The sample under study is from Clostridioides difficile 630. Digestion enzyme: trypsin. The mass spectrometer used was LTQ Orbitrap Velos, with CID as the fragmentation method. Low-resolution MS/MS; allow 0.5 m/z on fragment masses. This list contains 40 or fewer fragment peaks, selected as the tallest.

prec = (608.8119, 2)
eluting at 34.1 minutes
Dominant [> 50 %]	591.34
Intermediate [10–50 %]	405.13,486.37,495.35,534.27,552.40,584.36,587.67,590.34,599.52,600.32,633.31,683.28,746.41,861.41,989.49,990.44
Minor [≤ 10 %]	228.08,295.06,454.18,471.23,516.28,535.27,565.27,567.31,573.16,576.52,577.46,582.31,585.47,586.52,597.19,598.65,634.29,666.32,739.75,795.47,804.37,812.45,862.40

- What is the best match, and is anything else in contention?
  LNQDLVETER
Match confidence: high, 99%

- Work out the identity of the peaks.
  405.13 y3; 534.27 y4; 633.31 y5; 746.41 y6; 861.41 y7; 989.49 y8; 495.35 y8²⁺; 552.40 y9²⁺; 228.08 b2; 471.23 b4; 584.36 b5; 683.28 b6; 812.45 b7; 516.28 y4-H2O; 486.37 y8-H2O²⁺; 454.18 b4-NH3; 567.31 b5-NH3; 666.32 b6-NH3; 795.47 b7-NH3; 599.52 parent-H2O²⁺; 535.27 y4 iso1; 585.47 b5 iso1; 634.29 y5 iso1; 862.40 y7 iso1; 990.44 y8 iso1

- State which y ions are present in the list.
  y3, y4, y5, y6, y7, y8 and y9.

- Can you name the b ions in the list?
  b2, b4, b5, b6 and b7.

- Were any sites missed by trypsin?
  Zero missed sites.

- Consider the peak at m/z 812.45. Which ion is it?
  The annotation at m/z 812.45 is b7, which stands for the first 7 residues (LNQDLVE), charge 1+.